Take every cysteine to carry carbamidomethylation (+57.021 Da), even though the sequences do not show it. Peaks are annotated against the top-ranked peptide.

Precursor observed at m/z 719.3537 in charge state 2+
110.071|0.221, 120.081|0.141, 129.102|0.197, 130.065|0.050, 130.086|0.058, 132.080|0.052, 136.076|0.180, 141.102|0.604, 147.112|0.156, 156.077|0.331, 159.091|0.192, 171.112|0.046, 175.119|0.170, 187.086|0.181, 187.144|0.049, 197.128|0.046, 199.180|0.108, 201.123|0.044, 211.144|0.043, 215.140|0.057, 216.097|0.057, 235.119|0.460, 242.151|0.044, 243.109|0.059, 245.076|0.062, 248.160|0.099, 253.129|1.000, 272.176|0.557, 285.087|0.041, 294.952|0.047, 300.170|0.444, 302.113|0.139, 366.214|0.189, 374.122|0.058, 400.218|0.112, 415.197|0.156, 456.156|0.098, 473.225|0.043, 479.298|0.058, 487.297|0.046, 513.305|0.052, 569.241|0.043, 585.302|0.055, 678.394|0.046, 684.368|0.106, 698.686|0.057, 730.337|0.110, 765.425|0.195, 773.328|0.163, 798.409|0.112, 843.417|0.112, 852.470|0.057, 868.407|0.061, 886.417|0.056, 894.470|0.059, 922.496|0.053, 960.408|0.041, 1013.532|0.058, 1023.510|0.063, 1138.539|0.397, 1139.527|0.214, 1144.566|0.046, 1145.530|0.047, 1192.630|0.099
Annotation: 156.077 = y1 +H | 253.129 = y2 +P | 366.214 = y3 +L | 479.298 = y4 +L | 678.394 = y6 +AQ | 765.425 = y7 +S | 894.470 = y8 +E | 1023.510 = y9 +E | 1138.539 = y10 +D | 300.170 = b2 +LW | 415.197 = b3 +D | 235.119 = y2-H2O | 272.176 = a2 | 211.144 = internal-LP | 242.151 = internal-QL | 245.076 = internal-DE | 302.113 = internal-WD | 374.122 = internal-DEE | 400.218 = internal-SAQL | 110.071 = immonium H | 159.091 = immonium W
Peptide call: LWDEESAQLLPH
Estimated confidence: 99%
Chemical formula: C65H96N16O21
Monoisotopic mass: 1436.6936 Da
Mass error: -0.5 ppm
Cleavages seen: 9 of 11
Organism: Homo sapiens
Precursor neutral mass: 1436.693 Da
Order not shown by the fragments: L1-W2, A7-Q8

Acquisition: Species sampled: Homo sapiens. Tandem mass spectra were obtained by HCD.